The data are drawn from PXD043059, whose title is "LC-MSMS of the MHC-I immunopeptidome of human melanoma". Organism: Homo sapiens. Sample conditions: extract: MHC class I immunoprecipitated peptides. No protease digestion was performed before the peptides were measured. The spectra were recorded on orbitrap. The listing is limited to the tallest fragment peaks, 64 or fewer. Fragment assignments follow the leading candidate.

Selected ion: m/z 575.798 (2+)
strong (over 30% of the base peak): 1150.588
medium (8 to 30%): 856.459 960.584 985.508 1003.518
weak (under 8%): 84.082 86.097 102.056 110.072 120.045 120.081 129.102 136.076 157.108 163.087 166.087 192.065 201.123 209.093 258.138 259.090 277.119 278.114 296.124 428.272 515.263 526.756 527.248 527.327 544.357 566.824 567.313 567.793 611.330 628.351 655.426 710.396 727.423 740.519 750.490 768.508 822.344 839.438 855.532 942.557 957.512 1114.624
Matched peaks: 1150.588 parent, 985.508 b8, 856.459 b7, 86.097 imm. L/I, 258.138 b4^2+, 839.438 b7-NH3, 957.512 a8, 166.087 y1, 120.081 imm. F, 710.396 b6-NH3, 277.119 y2-H2O, 727.423 b6, 611.330 b5-NH3, 102.056 imm. E, 515.263 b4, 628.351 b5
Proposed sequence: RRSDLVEEF, firm
Modified residues: none | Calculated monoisotopic mass: 1149.5778 Da | Share of listed intensity explained: 60% | Protein: [F-actin]-monooxygenase MICAL3 (MICAL3, Q7RTP6) | Position in protein: 1319-1327 | Protein's organism: Homo sapiens | Precursor neutral mass: 1149.581 Da